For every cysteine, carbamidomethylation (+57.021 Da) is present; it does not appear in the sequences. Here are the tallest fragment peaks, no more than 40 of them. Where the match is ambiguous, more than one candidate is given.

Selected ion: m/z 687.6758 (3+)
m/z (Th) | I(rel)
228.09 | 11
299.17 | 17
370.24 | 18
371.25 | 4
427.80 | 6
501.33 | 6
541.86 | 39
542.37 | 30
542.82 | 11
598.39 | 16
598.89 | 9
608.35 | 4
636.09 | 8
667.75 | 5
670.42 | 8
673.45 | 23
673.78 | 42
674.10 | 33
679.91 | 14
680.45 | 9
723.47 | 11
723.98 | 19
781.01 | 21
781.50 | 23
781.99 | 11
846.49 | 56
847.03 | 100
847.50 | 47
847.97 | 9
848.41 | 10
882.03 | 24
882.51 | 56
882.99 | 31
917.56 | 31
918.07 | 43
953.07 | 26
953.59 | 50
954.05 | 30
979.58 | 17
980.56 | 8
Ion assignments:
y7^2	427.80
y9^2	541.86
y11^2	679.91
y12^2	723.47
y13^2	781.01
y14^2	846.49
y15^2	882.03
y16^2	917.56
y17^2	953.07
b2	228.09
b3	299.17
b4	370.24
b5	501.33
b9	979.58
y10^2 or b6-H2O	598.39
b4 M+1	371.25
b9 M+1	980.56
Leading candidate: (carb)-LAAAMDSYIPMPERPIDK, probability 0.85
Chemical formula: C90H145N23O28S2
Monoisotopic mass: 2060.0071 Da
Mass error: -0.7 ppm
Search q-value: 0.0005
From protein: Elongation factor Tu (tuf, A0A1E7YQP0)
Observed mass: 2060.006 Da
Residues whose order the peaks leave open: Y8-I9, P10-M11, P12-K18

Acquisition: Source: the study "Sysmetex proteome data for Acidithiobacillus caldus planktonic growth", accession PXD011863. The sample comes from Acidithiobacillus caldus. Sample details: material: planktonic cells. The digestion used trypsin. The instrument used was LTQ Orbitrap Elite. Fragments were measured at unit resolution, so match them within 0.5 m/z.